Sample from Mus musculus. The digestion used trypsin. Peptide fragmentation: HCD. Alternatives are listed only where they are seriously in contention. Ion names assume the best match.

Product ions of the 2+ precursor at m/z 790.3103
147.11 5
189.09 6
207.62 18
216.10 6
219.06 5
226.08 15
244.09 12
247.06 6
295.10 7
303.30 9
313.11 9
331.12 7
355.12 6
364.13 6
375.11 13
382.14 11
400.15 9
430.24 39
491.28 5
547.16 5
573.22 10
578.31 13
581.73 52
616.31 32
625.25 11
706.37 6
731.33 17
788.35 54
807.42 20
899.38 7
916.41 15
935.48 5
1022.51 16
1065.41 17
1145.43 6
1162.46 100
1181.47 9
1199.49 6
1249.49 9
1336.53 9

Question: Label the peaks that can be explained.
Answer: {"1162.46": "y11", "788.35": "y8", "581.73": "y11 2+", "430.24": "y4", "616.31": "y6", "731.33": "y7", "1065.41": "y10", "226.08": "b2-H2O", "916.41": "y9", "375.11": "internal-PC[+45.9877]Q", "244.09": "b2", "625.25": "y12 2+", "573.22": "y11-NH3 2+", "1336.53": "y13", "400.15": "b4-H2O", "313.11": "b3-H2O", "1249.49": "y12", "899.38": "y9-NH3", "331.12": "b3", "1145.43": "y11-NH3", "247.06": "internal-PC[+45.9877]", "216.10": "a2", "547.16": "internal-PC[+45.9877]QGN[+0.9840]", "219.06": "internal-PC[+45.9877]-CO"}

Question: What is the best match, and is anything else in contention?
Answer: {"ENSSPC[+45.9877]QGN[+0.9840]GEPASR": 0.99}

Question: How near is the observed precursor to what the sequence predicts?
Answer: Error +1.4 ppm vs. calculated m/z 790.3092.

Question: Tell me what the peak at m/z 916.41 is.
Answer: m/z 916.41 is identified as y9, representing the last 9 residues (QGNGEPASR), charge 1+.

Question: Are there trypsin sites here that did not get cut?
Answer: Zero missed sites.

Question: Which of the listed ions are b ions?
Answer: b2 and b3.